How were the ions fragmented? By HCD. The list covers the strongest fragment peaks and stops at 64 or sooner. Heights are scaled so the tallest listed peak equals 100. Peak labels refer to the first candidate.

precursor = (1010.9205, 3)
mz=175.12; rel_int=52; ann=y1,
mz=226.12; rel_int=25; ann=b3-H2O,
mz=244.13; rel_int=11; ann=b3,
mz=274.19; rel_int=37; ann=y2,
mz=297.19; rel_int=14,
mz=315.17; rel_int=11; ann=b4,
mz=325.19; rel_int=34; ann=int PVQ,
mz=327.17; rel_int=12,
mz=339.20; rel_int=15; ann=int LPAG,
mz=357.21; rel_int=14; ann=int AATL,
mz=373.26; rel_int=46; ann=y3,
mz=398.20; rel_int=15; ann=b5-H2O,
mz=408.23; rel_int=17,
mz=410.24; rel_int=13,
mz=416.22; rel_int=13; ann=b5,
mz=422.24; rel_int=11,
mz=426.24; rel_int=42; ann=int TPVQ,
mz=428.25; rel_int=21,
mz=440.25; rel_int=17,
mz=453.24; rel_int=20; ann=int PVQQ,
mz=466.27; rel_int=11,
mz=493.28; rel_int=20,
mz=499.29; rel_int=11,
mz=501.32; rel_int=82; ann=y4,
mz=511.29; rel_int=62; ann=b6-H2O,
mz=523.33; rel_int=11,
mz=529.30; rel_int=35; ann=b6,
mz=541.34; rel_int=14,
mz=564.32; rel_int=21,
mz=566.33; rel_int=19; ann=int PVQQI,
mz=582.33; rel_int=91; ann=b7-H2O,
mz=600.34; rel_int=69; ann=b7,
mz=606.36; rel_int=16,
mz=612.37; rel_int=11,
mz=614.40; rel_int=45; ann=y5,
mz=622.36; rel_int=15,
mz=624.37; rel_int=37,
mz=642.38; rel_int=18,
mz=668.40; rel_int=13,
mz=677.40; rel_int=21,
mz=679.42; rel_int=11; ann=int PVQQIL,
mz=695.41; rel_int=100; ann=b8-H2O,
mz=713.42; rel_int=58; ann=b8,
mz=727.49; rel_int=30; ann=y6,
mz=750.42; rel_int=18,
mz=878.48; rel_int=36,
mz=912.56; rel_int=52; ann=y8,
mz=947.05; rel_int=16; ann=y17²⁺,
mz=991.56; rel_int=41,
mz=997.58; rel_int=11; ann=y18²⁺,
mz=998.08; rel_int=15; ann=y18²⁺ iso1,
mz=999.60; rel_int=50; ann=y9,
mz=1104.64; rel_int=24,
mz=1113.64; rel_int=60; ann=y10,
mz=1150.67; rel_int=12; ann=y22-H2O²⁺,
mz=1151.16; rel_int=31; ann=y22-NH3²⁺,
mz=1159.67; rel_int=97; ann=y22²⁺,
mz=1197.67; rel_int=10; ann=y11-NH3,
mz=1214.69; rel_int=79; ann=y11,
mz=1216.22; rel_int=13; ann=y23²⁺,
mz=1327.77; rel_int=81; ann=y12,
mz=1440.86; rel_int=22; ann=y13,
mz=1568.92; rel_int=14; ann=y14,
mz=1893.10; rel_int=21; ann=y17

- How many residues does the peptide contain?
  30 residues long.

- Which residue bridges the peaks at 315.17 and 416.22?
  A gap of 101.05 fits threonine (T), residue mass 101.05.

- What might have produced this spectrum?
  ATAATLALPAGVTPVQQILTNSGQLLQVVR
Confidence in the match: 0.99

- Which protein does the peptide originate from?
  Transcription initiation factor IIA subunit 1 (GTF2A1, P52655), residues 138 to 167.

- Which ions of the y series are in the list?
  y1, y2, y3, y4, y5, y6, y8, y9, y10, y11, y12, y13, y14, y17, y18, y22 and y23.